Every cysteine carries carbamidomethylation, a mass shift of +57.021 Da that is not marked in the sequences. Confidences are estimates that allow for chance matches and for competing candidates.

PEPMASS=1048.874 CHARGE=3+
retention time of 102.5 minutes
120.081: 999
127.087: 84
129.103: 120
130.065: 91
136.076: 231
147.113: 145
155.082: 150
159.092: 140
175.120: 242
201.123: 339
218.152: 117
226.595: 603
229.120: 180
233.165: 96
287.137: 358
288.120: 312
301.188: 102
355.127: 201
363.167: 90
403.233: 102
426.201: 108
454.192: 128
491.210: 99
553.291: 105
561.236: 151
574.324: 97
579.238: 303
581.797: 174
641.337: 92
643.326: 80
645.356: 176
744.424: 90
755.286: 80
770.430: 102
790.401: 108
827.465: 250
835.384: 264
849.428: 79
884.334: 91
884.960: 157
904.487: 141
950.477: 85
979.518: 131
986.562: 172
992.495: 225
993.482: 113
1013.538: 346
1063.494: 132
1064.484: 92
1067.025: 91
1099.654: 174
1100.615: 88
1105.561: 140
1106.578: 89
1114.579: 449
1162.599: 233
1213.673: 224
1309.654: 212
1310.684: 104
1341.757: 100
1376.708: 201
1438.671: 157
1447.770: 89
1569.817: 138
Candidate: NGRLAMFAMLGFFIQAYVTGEGPVENLAK [very strong]
PTMs: none
Chemical formula: C144H222N36O39S2
Theoretical neutral mass: 3143.5936 Da
Explained intensity: 52%
Backbone bonds with an ion: 16 of 28
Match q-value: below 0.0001
Order not fixed by the main ion series: N1-M6, A8-M9, F13-I14, Y17-V18, G20-E21, P23-V24, E25-L27
Fragment ions:
| m/z | ion |
|---|---|
| 120.081 | imm. F |
| 1114.579 | y11 |
| 1013.538 | y10 |
| 201.123 | y2-NH3 |
| 288.120 | internal TGE |
| 827.465 | y8 |
| 1162.599 | b11 |
| 136.076 | imm. Y |
| 992.495 | b9 |
| 1309.654 | b12 |
| 1376.708 | y13 |
| 229.120 | internal VE |
| 581.797 | b11^2 |
| 884.960 | b16^2 |
| 155.082 | internal GP |
| 147.113 | y1 |
| 1105.561 | b10 |
| 1569.817 | b14 |
| 129.103 | y1-H2O |
| 218.152 | y2 |
| 790.401 | b7 |
| 553.291 | b10^2 |
| 770.430 | y7 |
| 574.324 | y5 |
| 363.167 | internal QAY |
| 1447.770 | y14 |
| 127.087 | internal GP-CO |
| 643.326 | b6 |
| 849.428 | b15^2 |

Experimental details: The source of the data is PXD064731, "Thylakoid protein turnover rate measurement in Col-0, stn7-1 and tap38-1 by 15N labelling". Source species: Arabidopsis thaliana. Conditions of this sample: strain: Col-0; genotype: wild type; treatment: 15N metabolic labelling. The proteins had been digested by trypsin. Data were collected with HCD fragmentation on Orbitrap Exploris 240.